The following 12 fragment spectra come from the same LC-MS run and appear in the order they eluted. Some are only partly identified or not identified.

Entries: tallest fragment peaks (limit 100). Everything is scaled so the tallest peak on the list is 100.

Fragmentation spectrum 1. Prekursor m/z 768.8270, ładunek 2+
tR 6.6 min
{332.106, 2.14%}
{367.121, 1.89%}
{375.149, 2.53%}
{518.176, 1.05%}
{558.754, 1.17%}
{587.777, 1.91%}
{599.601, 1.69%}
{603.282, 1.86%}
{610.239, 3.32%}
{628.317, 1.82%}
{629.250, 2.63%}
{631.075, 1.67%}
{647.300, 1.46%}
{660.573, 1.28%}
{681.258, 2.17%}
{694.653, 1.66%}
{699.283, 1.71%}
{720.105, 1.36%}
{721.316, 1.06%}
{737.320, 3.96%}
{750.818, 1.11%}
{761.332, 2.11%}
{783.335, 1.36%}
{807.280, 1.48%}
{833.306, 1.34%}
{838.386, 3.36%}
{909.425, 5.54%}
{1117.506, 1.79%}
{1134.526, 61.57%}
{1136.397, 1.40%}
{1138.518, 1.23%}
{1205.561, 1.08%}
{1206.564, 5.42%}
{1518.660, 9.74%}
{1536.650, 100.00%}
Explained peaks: 737.320 -> y7, 838.386 -> y8, 909.425 -> y9, 1134.526 -> y11, 1205.561 -> y12, 603.282 -> y12²⁺, 332.106 -> b3, 699.283 -> b7, 1117.506 -> y11-NH3, 558.754 -> y11-H2O²⁺, 610.239 -> b6-H2O, 1536.650 -> parent
Candidates:
1) EDSAPQATETESSGK (good)

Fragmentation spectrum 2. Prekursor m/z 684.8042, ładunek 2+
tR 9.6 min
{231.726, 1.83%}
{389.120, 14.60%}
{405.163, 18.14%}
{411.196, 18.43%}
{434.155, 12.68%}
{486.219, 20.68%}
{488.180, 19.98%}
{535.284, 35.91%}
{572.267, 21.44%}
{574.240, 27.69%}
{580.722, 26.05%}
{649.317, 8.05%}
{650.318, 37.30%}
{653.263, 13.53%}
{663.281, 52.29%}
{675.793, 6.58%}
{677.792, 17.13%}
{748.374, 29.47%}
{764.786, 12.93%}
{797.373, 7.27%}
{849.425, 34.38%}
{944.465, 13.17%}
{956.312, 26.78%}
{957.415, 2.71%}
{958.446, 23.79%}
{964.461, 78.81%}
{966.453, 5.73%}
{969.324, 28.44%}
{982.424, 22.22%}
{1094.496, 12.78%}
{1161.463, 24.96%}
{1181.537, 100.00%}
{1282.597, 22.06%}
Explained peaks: 649.317 -> y6, 964.461 -> y9, 405.163 -> b4
Candidates:
1) STSEDTVDSNSVK (good)

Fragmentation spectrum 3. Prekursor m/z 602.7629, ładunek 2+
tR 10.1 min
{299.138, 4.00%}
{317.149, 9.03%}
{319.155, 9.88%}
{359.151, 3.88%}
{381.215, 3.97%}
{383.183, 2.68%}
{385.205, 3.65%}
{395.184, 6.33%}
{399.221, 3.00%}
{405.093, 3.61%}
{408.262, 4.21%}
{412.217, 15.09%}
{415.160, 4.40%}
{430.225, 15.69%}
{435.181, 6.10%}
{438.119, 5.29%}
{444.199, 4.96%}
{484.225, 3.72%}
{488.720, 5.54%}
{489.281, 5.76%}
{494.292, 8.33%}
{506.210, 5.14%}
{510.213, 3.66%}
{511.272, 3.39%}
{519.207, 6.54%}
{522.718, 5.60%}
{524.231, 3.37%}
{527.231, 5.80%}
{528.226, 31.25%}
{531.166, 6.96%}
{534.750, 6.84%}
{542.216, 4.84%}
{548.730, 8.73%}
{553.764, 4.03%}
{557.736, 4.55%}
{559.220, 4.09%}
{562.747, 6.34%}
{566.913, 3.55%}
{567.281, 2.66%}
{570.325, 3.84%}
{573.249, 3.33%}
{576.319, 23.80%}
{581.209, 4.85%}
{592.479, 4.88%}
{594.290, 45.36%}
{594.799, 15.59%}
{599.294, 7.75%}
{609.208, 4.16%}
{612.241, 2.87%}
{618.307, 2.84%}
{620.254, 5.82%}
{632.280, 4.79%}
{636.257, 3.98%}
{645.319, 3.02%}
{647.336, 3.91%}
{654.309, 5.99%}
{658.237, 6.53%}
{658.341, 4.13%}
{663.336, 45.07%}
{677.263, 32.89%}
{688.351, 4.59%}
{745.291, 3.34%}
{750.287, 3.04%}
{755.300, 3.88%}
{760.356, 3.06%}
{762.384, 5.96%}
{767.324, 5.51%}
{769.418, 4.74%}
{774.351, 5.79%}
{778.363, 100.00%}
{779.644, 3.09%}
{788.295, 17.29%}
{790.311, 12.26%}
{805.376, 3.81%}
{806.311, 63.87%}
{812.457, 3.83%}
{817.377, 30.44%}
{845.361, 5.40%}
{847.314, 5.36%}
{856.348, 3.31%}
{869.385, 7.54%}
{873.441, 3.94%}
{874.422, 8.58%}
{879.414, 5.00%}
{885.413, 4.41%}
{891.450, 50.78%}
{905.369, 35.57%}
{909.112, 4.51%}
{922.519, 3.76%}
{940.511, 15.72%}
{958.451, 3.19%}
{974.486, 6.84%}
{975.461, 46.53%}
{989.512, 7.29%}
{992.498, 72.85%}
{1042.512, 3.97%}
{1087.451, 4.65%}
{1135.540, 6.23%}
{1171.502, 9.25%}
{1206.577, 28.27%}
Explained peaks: 506.210 -> y4, 620.254 -> y5, 677.263 -> y6, 806.311 -> y7, 905.369 -> y8, 399.221 -> b4, 788.295 -> y7-H2O, 444.199 -> y8-H2O²⁺, 381.215 -> b4-H2O, 567.281 -> b6-H2O
Candidates:
1) GELVEGNDDEK (firm)

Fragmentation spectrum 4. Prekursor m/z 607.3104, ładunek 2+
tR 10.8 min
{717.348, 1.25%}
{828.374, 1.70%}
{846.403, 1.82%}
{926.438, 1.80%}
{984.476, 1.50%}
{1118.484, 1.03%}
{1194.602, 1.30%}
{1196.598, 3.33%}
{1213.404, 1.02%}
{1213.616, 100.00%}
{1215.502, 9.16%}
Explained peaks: 926.438 -> b9
Candidates:
1) RNDVPSAGEIR (tentative)

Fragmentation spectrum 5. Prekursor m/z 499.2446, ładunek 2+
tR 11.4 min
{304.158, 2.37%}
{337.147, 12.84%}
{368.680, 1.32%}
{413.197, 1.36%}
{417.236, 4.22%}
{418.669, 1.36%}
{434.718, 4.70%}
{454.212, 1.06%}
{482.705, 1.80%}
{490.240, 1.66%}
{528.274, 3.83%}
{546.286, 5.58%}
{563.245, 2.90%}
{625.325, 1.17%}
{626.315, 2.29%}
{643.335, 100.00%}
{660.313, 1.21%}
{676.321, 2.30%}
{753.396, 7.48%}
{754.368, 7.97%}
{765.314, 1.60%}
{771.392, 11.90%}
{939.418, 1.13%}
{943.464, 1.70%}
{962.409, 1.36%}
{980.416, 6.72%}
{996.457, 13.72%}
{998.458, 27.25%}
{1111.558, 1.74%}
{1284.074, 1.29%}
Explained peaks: 304.158 -> y2, 546.286 -> y4, 643.335 -> y5, 771.392 -> y6, 528.274 -> y4-H2O, 625.325 -> y5-H2O, 626.315 -> y5-NH3, 753.396 -> y6-H2O, 754.368 -> y6-NH3, 337.147 -> b3-H2O, 563.245 -> b5-H2O, 676.321 -> b6-H2O, 490.240 -> parent-H2O²⁺
Candidates:
1) EPQPELER (firm)

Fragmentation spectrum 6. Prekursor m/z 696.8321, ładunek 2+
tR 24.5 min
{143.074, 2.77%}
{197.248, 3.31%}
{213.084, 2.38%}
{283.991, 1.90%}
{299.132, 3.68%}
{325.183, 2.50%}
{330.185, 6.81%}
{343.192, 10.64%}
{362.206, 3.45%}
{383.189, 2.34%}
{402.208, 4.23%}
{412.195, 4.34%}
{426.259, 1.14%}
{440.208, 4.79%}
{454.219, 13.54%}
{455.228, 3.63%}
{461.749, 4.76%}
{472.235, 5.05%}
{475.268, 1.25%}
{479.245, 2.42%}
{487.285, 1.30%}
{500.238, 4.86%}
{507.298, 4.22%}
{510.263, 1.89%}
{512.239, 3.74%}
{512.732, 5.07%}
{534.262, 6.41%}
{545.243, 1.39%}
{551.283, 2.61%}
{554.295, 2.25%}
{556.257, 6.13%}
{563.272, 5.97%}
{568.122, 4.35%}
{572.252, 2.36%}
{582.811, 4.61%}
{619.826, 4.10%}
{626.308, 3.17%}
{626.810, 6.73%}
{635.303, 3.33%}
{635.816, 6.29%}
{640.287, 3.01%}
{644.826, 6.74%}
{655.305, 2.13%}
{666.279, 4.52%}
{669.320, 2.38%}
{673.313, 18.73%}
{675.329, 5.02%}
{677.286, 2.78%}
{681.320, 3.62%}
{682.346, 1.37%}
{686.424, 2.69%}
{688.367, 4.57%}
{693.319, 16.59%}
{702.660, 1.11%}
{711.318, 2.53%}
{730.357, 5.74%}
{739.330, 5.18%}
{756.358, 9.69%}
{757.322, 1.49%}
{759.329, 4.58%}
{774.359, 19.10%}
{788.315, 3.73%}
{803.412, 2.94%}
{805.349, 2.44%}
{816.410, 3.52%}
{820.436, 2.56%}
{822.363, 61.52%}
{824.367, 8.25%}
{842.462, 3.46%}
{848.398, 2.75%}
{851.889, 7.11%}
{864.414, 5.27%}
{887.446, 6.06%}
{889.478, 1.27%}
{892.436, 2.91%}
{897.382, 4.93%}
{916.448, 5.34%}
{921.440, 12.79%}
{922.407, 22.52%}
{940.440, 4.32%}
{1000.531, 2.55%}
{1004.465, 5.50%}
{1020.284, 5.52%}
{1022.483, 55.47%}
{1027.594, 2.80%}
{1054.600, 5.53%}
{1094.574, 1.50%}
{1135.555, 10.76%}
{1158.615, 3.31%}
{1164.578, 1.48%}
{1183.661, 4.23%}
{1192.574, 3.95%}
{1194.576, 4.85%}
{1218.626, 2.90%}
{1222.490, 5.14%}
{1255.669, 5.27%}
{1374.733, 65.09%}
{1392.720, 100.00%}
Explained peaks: 362.206 -> y4, 693.319 -> y7, 822.363 -> y8, 921.440 -> y9, 1022.483 -> y10, 1135.555 -> y11, 1192.574 -> y12, 472.235 -> b5, 805.349 -> y8-NH3, 1004.465 -> y10-H2O, 454.219 -> b5-H2O, 682.346 -> b7-H2O
Candidates:
1) EAGLTVEEAMASGK (firm)

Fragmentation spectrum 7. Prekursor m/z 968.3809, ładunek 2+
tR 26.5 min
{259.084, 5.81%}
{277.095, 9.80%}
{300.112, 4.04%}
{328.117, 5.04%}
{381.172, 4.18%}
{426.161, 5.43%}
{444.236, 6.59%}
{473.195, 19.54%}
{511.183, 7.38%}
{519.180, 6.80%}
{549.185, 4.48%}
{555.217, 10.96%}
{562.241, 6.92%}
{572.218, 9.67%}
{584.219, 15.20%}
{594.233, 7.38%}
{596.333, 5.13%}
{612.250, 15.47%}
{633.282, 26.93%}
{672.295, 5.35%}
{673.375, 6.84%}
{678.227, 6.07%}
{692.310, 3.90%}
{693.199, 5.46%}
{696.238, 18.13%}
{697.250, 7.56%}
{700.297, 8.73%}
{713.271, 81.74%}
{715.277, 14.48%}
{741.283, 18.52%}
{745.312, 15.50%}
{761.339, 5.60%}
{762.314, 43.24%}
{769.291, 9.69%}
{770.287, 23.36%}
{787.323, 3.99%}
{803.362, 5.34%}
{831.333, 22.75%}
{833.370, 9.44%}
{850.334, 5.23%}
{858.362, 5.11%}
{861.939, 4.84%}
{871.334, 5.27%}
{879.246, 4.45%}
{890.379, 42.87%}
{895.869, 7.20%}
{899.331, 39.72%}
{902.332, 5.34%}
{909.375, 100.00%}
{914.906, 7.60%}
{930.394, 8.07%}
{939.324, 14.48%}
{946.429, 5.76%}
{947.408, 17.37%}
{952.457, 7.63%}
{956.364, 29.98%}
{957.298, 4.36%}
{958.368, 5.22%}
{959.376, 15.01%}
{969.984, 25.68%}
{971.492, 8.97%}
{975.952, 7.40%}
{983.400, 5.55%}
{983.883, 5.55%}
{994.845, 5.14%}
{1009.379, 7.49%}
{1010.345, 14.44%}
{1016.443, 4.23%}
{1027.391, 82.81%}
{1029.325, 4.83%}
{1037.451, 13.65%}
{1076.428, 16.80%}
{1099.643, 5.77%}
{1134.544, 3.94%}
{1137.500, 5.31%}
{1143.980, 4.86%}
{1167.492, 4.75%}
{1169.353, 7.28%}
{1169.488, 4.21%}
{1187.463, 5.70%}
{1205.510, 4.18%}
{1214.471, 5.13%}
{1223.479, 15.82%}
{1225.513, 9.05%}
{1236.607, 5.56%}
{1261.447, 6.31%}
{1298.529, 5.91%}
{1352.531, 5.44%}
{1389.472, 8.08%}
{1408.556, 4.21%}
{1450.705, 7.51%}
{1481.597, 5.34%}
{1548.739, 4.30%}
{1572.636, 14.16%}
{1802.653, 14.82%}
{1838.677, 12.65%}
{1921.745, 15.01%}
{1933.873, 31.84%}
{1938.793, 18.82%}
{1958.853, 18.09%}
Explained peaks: 612.250 -> y5, 741.283 -> y6, 909.375 -> y8, 1037.451 -> y10, 1223.479 -> y12, 1352.531 -> y13, 328.117 -> b3, 584.219 -> b5, 713.271 -> b6, 770.287 -> b7, 899.331 -> b8, 956.364 -> b9, 1027.391 -> b10, 594.233 -> y5-H2O, 1205.510 -> y12-H2O, 696.238 -> b6-NH3, 939.324 -> b9-NH3, 1009.379 -> b10-H2O, 1010.345 -> b10-NH3, 1408.556 -> b14-NH3, 300.112 -> a3, 871.334 -> a8, 959.376 -> parent-H2O²⁺, 473.195 -> int. SEQQ, 633.282 -> int. PAETYA
Candidates:
1) [Gln->pyro-Glu]-QSEQQEGEGAPAETYAEE (firm)

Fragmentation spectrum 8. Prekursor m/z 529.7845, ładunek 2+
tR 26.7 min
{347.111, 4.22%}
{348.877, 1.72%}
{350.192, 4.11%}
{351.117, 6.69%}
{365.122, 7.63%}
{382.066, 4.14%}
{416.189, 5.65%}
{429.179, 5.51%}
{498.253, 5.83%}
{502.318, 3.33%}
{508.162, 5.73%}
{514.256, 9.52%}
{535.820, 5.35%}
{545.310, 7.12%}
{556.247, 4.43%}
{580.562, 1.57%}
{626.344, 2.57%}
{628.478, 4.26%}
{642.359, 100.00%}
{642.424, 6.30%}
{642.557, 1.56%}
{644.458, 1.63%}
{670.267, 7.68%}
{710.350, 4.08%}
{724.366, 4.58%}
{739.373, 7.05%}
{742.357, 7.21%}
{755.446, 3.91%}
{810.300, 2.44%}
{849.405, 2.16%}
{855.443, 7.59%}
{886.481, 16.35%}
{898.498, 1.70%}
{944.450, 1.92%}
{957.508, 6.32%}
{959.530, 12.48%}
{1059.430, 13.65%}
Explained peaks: 545.310 -> y5, 642.359 -> y6, 755.446 -> y7, 886.481 -> y8, 957.508 -> y9, 514.256 -> b5
Candidates:
1) TAMLPPVMAK (firm)

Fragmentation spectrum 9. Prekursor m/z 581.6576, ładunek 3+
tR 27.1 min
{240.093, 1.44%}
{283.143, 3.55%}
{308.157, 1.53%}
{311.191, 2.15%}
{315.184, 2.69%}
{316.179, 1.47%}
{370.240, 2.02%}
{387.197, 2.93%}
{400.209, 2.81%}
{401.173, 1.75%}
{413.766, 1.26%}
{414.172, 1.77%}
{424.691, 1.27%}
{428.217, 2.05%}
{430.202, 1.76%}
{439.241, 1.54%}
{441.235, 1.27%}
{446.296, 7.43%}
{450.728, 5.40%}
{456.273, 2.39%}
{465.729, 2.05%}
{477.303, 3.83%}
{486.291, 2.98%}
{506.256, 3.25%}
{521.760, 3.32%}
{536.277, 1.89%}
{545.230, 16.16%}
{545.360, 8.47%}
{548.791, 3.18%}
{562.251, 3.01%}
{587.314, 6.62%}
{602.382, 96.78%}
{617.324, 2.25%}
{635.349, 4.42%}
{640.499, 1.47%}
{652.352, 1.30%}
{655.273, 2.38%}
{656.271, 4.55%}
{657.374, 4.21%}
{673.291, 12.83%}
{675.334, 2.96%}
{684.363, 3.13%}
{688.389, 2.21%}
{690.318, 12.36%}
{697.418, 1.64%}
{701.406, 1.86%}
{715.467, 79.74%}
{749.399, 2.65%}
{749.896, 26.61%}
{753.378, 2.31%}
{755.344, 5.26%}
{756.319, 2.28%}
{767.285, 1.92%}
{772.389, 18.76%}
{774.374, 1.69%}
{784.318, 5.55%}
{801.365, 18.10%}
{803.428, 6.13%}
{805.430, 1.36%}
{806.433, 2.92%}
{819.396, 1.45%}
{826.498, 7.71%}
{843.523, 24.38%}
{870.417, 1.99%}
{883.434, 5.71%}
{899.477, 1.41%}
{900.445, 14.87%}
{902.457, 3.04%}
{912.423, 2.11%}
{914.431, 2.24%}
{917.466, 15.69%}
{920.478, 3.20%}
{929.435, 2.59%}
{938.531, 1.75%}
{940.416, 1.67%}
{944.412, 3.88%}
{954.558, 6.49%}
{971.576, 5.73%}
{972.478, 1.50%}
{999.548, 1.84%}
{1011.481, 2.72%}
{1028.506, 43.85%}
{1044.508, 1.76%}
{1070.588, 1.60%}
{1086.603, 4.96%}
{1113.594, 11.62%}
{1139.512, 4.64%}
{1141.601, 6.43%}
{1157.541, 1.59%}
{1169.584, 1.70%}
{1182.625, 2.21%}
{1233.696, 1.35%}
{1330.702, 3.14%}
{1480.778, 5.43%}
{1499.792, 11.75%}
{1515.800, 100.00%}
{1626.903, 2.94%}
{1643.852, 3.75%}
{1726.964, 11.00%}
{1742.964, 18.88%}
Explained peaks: 446.296 -> y4, 545.360 -> y5, 602.382 -> y6, 715.467 -> y7, 843.523 -> y8, 971.576 -> y9, 486.291 -> y9²⁺, 1086.603 -> y10, 1515.800 -> y14, 657.374 -> b6, 772.389 -> b7, 900.445 -> b8, 450.728 -> b8²⁺, 1028.506 -> b9, 1141.601 -> b10, 749.399 -> b14²⁺, 826.498 -> y8-NH3, 954.558 -> y9-NH3, 1330.702 -> y12-NH3, 749.896 -> y14-NH3²⁺, 883.434 -> b8-NH3, 1011.481 -> b9-NH3, 1480.778 -> b14-NH3, 1113.594 -> a10, 1742.964 -> parent, 430.202 -> int. PANF, 545.230 -> int. PANFD, 673.291 -> int. PANFDQ
Candidates:
1) VKPANFDQQLGVSIVK (firm)

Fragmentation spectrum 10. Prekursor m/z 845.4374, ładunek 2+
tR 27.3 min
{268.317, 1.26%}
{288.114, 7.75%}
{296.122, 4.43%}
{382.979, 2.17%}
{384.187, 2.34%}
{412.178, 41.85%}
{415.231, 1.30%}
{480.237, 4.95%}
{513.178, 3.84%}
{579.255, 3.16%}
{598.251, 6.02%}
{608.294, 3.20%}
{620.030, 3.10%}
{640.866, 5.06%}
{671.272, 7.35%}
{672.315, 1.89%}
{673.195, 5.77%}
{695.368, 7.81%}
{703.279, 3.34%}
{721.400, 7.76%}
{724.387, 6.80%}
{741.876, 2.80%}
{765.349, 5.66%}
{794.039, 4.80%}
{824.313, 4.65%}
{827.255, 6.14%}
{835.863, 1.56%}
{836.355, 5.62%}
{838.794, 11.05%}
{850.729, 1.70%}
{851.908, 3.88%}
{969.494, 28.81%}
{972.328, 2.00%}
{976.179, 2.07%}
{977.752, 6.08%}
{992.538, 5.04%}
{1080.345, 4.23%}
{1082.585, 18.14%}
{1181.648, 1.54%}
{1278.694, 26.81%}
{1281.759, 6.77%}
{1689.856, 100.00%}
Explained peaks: 672.315 -> y6, 969.494 -> y9, 1082.585 -> y10, 1181.648 -> y11, 1278.694 -> y12, 412.178 -> b4, 608.294 -> b6, 721.400 -> b7, 695.368 -> y13-NH3²⁺, 384.187 -> a4
Candidates:
1) DPAQPVLPTVNPNAEK (good)

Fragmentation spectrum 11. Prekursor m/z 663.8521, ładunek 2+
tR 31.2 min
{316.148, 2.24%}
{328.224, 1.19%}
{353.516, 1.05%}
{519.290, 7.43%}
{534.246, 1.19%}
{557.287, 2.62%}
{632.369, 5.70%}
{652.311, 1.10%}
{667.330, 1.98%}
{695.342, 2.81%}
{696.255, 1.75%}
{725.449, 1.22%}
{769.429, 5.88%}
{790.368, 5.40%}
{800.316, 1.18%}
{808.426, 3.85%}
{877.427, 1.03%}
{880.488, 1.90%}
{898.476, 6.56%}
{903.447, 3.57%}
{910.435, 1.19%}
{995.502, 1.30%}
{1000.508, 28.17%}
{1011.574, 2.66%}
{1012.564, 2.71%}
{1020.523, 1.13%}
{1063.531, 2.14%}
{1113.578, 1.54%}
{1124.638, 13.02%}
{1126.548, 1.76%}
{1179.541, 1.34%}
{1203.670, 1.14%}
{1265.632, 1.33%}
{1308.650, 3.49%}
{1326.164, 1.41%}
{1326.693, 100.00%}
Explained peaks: 519.290 -> y4, 632.369 -> y5, 769.429 -> y6, 898.476 -> y7, 1011.574 -> y8, 1124.638 -> y9, 316.148 -> b3, 695.342 -> b6, 808.426 -> b7, 877.427 -> b8-H2O, 1063.531 -> b9-H2O, 1326.693 -> parent
Candidates:
1) SDLLEHISWVK (firm)
Probable co-eluting peptide: TLIPINVDATDR (2+, m/z 664.36): 328.224 -> b3, 790.368 -> y7, 903.447 -> y8, 1113.578 -> y10

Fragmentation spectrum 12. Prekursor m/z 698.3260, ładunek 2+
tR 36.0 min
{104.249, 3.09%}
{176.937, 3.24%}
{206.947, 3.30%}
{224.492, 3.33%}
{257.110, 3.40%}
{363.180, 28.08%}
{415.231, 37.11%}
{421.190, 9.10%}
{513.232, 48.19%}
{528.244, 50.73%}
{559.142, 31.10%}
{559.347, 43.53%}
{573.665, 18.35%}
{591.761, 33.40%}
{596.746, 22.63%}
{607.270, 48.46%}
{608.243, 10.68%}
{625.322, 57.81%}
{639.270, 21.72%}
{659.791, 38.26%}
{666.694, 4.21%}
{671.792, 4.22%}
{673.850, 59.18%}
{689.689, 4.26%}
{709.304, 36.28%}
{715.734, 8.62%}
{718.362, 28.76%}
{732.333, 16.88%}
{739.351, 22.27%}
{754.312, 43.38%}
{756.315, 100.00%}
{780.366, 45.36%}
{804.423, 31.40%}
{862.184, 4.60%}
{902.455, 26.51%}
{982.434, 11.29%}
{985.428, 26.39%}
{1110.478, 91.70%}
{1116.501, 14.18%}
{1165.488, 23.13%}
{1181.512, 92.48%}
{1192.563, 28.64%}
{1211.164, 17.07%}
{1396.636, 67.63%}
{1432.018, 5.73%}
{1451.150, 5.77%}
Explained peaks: 363.180 -> y3, 754.312 -> y6, 982.434 -> y8, 1110.478 -> y9, 1181.512 -> y10, 625.322 -> b6-NH3
Candidates:
1) TLAQDLFEDMGR (good)

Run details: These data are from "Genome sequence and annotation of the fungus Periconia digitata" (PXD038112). In terms of species, the sample is from Periconia digitata. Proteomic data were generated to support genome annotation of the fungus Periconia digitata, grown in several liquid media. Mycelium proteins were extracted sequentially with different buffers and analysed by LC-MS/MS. The sample: strain: Y3 (CNCM I-4278); material: mycelium. Enzymatic digestion was performed using trypsin. Data acquired on timsTOF Pro.